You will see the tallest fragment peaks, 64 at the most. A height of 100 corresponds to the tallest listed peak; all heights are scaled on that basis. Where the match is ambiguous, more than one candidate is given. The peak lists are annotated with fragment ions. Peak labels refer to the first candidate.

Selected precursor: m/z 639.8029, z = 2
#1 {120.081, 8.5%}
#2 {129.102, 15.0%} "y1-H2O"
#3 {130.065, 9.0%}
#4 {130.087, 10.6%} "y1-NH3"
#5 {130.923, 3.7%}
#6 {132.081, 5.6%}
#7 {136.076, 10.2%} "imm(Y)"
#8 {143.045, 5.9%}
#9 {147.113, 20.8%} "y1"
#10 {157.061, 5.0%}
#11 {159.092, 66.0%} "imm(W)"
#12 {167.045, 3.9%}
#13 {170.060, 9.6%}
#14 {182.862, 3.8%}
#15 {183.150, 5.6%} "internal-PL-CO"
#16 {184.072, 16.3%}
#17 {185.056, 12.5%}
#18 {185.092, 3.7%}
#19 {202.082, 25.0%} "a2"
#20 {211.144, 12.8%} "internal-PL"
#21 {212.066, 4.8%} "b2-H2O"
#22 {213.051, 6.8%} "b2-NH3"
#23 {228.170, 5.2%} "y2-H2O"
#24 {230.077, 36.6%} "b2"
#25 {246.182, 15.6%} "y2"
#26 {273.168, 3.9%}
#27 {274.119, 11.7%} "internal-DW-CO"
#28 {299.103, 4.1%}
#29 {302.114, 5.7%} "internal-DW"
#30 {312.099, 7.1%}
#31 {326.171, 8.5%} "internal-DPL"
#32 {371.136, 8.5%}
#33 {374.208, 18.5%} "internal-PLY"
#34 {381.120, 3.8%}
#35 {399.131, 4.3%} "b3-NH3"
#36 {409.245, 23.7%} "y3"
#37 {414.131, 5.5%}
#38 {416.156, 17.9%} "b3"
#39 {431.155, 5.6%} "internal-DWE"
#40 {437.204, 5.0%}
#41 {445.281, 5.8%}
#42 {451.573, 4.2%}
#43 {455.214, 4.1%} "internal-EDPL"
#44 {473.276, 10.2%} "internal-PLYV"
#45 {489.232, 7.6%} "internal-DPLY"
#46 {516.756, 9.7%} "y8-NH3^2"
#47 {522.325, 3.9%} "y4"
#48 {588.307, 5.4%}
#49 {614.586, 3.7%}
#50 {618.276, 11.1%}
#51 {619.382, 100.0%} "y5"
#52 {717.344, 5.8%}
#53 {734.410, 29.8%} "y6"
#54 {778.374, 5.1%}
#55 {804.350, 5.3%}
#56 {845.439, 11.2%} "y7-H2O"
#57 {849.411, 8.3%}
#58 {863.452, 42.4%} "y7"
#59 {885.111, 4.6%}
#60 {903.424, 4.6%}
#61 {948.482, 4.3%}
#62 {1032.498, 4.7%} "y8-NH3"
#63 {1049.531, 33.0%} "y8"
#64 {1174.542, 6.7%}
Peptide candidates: {"NDWEDPLYVK": "firm, 99%"}
Molecular formula: C59H83N13O19
Theoretical neutral mass: 1277.5928 Da
Precursor mass error: -1.2 ppm
Measured neutral mass: 1277.591 Da
Peptide ends: one end was not made by the enzyme
Stretches of unproven order: N1-D2

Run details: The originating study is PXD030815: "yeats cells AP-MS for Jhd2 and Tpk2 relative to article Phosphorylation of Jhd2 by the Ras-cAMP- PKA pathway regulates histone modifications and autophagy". The sample was prepared from Saccharomyces cerevisiae. Sample conditions: material: affinity-purified protein complexes from cell lysate; medium: YPD rich medium; time: grown to OD600 1.0; extract: anti-FLAG or IgG bead affinity purification, on-bead trypsin digest. Digested with trypsin. Mass spectrometer: Q Exactive HF. Fragmentation method: HCD.